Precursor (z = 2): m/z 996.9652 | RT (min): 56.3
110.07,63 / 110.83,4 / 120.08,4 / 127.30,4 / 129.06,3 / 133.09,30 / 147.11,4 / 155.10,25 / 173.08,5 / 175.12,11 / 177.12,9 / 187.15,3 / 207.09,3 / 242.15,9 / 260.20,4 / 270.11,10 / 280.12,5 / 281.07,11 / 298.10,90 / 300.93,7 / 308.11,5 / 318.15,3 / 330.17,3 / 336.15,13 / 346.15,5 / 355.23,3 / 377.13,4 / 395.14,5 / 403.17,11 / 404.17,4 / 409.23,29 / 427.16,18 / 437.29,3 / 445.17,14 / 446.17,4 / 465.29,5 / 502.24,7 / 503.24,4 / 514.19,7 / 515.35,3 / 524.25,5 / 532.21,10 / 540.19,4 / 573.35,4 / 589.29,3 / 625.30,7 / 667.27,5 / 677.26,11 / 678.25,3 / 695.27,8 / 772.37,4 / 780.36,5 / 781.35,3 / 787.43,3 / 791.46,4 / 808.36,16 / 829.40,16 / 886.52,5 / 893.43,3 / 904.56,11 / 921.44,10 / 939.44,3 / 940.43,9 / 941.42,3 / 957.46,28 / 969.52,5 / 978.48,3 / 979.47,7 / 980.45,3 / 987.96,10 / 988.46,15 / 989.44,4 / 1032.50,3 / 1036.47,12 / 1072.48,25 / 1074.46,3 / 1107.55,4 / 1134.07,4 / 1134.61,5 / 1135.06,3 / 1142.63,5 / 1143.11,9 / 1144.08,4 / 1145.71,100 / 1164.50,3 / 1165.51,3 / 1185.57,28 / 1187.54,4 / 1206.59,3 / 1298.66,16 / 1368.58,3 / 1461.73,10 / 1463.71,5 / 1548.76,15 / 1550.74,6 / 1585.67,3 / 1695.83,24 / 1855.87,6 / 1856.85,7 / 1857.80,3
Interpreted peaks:
m/z 110.07: imm(H)
m/z 120.08: imm(F)
m/z 175.12: y1
m/z 270.11: a2
m/z 280.12: int(C(+57.02)F-CO)
m/z 298.10: b2
m/z 308.11: int(C(+57.02)F)
m/z 377.13: int(C(+57.02)FS-H2O)
m/z 395.14: int(C(+57.02)FS)
m/z 409.23: y3
m/z 427.16: b3-H2O
m/z 445.17: b3
m/z 514.19: b4-H2O
m/z 524.25: y4
m/z 532.21: b4
m/z 625.30: y5
m/z 667.27: a5
m/z 677.26: b5-H2O
m/z 695.27: b5
m/z 772.37: y6
m/z 780.36: a6
m/z 808.36: b6
m/z 829.40: y7
m/z 921.44: b7
m/z 939.44: y8-H2O
m/z 940.43: y8-NH3
m/z 957.46: y8
m/z 987.96: parent-H2O²⁺
m/z 988.46: parent-NH3²⁺
m/z 1036.47: b8
m/z 1072.48: y9
m/z 1185.57: y10
m/z 1298.66: y11
m/z 1461.73: y12
m/z 1548.76: y13
m/z 1695.83: y14
m/z 1855.87: y15
Suggested sequence: HC(+57.02)FSYLLDQGFTDSFR
Match confidence: 0.99
Not ruled out: none
Modifications: carbamidomethylation on C2
Elemental formula: C90H125N23O27S
Bond coverage: 14 of 15
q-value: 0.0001
Organism: Brochothrix thermosphacta
Stretches of unproven order: S14-F15

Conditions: Experimental condition: material: bacterial cells; medium: meat simulation medium; time: exponential growth phase. The protease here was trypsin. These are HCD spectra acquired on Q Exactive HF-X.